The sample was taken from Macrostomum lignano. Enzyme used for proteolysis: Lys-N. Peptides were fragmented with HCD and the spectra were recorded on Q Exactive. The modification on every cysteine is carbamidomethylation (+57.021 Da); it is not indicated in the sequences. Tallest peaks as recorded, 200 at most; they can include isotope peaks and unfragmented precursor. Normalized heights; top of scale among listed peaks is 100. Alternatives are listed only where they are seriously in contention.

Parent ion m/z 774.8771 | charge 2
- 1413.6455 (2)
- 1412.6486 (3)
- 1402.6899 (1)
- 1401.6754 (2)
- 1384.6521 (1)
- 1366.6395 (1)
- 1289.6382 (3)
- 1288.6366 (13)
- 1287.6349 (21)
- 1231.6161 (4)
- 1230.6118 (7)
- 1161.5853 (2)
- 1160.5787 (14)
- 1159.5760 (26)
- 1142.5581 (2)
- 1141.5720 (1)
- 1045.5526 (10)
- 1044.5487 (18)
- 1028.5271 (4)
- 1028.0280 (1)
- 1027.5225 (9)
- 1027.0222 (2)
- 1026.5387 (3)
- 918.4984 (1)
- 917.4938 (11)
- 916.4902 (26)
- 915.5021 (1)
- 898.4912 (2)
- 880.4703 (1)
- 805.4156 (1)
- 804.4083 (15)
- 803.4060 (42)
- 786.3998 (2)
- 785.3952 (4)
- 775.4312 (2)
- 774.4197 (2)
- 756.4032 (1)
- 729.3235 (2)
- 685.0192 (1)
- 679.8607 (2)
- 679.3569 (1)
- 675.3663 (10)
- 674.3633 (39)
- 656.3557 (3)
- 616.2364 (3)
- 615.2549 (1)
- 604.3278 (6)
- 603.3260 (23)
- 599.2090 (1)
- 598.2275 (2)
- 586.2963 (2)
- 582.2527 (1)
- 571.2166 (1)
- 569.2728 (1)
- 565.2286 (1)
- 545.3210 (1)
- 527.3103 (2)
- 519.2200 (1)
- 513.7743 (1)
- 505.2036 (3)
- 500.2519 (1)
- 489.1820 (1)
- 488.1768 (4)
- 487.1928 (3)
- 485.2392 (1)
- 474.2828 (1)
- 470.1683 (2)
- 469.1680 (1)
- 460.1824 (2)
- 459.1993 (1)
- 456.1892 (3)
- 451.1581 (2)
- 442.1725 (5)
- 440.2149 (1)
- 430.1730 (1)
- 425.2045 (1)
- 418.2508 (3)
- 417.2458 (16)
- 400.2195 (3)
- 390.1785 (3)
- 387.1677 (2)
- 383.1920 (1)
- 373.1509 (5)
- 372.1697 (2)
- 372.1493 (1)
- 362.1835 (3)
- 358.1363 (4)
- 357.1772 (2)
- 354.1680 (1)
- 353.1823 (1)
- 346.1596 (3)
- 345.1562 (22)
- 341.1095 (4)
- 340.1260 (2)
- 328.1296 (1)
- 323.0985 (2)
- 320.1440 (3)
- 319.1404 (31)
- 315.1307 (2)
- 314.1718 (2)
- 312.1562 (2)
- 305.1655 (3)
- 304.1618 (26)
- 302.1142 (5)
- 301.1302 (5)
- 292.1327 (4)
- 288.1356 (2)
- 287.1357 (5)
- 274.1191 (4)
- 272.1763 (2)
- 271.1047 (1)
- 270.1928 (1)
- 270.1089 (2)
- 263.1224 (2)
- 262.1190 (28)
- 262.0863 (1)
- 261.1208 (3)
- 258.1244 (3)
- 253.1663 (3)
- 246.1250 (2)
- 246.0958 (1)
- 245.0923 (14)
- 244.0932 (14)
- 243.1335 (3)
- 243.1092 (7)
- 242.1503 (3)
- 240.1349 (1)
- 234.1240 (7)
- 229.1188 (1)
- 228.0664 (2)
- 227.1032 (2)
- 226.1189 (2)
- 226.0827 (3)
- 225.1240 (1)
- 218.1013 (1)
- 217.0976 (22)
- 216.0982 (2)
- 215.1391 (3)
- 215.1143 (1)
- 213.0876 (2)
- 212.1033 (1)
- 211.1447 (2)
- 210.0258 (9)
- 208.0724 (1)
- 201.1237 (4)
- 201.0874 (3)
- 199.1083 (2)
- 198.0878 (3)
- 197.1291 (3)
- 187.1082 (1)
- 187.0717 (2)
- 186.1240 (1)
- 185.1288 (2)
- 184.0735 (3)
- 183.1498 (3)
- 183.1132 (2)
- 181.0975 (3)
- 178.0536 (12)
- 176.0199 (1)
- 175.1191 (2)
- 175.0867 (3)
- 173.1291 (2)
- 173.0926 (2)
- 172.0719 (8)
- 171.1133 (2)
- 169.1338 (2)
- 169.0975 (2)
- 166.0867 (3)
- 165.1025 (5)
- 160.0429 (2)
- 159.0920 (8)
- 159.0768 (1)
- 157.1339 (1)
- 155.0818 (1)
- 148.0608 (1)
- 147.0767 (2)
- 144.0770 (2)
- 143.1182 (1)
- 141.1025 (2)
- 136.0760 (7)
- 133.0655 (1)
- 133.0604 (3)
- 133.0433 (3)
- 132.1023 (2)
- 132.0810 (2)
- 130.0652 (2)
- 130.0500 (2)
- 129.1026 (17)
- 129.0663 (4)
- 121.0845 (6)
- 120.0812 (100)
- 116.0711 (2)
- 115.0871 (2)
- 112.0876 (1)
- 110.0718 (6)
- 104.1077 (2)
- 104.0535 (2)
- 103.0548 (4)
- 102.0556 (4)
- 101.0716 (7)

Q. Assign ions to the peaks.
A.
| m/z | ion |
|---|---|
| 148.0608 | y1 +E |
| 304.1618 | y2 +R |
| 417.2458 | y3 +I |
| 603.3260 | y4 +W |
| 674.3633 | y5 +A |
| 803.4060 | y6 +E |
| 916.4902 | y7 +L |
| 1044.5487 | y8 +Q |
| 1159.5760 | y9 +D |
| 1230.6118 | y10 +A |
| 1287.6349 | y11 +G |
| 262.1190 | b2 +FN |
| 319.1404 | b3 +G |
| 390.1785 | b4 +A |
| 505.2036 | b5 +D |
| 130.0500 | y1-H2O |
| 287.1357 | y2-NH3 |
| 400.2195 | y3-NH3 |
| 586.2963 | y4-NH3 |
| 656.3557 | y5-H2O |
| 785.3952 | y6-H2O |
| 1026.5387 | y8-H2O |
| 1027.5225 | y8-NH3 |
| 513.7743 | y8-H2O^2 |
| 1141.5720 | y9-H2O |
| 1142.5581 | y9-NH3 |
| 245.0923 | b2-NH3 |
| 301.1302 | b3-H2O |
| 302.1142 | b3-NH3 |
| 372.1697 | b4-H2O |
| 373.1509 | b4-NH3 |
| 487.1928 | b5-H2O |
| 488.1768 | b5-NH3 |
| 615.2549 | b6-H2O |
| 616.2364 | b6-NH3 |
| 729.3235 | b7-NH3 |
| 234.1240 | a2 |
| 362.1835 | a4 |
| 129.0663 | int(GA) |
| 144.0770 | int(NG-CO) |
| 159.0768 | int(AD-CO) |
| 172.0719 | int(NG) |
| 173.0926 | int(EA-CO) |
| 187.0717 | int(AD) |
| 201.0874 | int(EA) |
| 215.1391 | int(LE-CO) |
| 216.0982 | int(DQ-CO) |
| 225.1240 | int(LE-H2O) |
| 242.1503 | int(QL) |
| 243.1092 | int(NGA) |
| 243.1335 | int(LE) |
| 244.0932 | int(DQ) |
| 258.1244 | int(AW) |
| 270.1928 | int(IR) |
| 314.1718 | int(LEA) |
| 315.1307 | int(ADQ) |
| 357.1772 | int(DQL) |
| 358.1363 | int(NGAD) |
| 372.1493 | int(GADQ) |
| 387.1677 | int(EAW) |
| 500.2519 | int(LEAW) |
| 527.3103 | int(AWIR) |
| 101.0716 | imm Q |
| 102.0556 | imm E |
| 112.0876 | imm R-NH3 |
| 120.0812 | imm F |
| 159.0920 | imm W |
| 121.0845 | imm F M+1 |
| 246.0958 | b2-NH3 M+1 |
| 263.1224 | b2 M+1 |
| 305.1655 | y2 M+1 |
| 320.1440 | b3 M+1 |
| 418.2508 | y3 M+1 |
| 489.1820 | b5-NH3 M+1 |
| 604.3278 | y4 M+1 |
| 675.3663 | y5 M+1 |
| 786.3998 | y6-H2O M+1 |
| 804.4083 | y6 M+1 |
| 805.4156 | y6 M+2 |
| 917.4938 | y7 M+1 |
| 918.4984 | y7 M+2 |
| 1028.5271 | y8-NH3 M+1 |
| 1045.5526 | y8 M+1 |
| 1160.5787 | y9 M+1 |
| 1161.5853 | y9 M+2 |
| 1231.6161 | y10 M+1 |
| 1288.6366 | y11 M+1 |
| 1289.6382 | y11 M+2 |

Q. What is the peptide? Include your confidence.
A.
- FNGADQLEAWIRE, probability 99%